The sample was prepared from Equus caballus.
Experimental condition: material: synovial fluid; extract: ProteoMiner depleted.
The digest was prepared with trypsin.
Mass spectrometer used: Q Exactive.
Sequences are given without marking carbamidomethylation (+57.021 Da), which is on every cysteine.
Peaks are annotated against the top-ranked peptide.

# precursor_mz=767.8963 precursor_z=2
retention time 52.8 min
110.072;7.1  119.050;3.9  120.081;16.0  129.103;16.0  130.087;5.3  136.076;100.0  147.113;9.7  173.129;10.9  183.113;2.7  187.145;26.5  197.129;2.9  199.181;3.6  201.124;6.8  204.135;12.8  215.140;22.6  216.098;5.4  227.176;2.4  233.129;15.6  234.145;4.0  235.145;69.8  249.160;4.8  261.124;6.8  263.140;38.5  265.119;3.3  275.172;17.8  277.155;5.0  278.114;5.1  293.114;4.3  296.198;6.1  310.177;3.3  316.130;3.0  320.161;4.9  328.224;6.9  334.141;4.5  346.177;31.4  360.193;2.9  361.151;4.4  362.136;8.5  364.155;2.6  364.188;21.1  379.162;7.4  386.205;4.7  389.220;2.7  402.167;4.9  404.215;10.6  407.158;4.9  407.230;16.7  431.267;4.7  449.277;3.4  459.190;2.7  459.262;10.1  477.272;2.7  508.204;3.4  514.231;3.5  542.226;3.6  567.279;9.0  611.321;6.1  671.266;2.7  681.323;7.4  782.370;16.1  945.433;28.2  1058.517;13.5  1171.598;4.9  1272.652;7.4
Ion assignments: 129.103 y1-H2O, 130.087 y1-NH3, 136.076 imm(Y), 147.113 y1, 173.129 internal VT-CO, 183.113 internal VT-H2O, 187.145 internal TL-CO, 197.129 internal TL-H2O, 199.181 internal LI-CO, 201.124 internal VT, 204.135 y2, 215.140 internal TL, 216.098 internal TN, 227.176 internal LI, 235.145 a2, 249.160 internal IY-CO, 263.140 b2, 265.119 internal YT, 275.172 y3, 277.155 internal IY, 278.114 internal NY, 293.114 internal YE, 328.224 internal TLI, 346.177 b3-H2O, 361.151 internal YTN-H2O, 364.188 b3, 379.162 internal YTN, 386.205 y4-H2O, 404.215 y4, 407.158 internal NYE, 449.277 a4, 459.262 b4-H2O, 477.272 b4, 508.204 internal TNYE, 542.226 internal YTNY, 567.279 y5, 681.323 y6, 782.370 y7, 945.433 y8, 1058.517 y9, 1171.598 y10, 1272.652 y11
Sequence: YVTLIYTNYEAGK
Match confidence: 99%
Modified residues: none
Formula: C72H107N15O22
Calculated mass: 1533.7715 Da
Precursor mass error: +4.3 ppm
Backbone bonds with an ion: 11 of 12
Source protein: Glutathione S-transferase (LOC100053249, F6VSN2)
Position in protein: 114-126
Protein's organism: Equus caballus
Stretches of unproven order: Y1-V2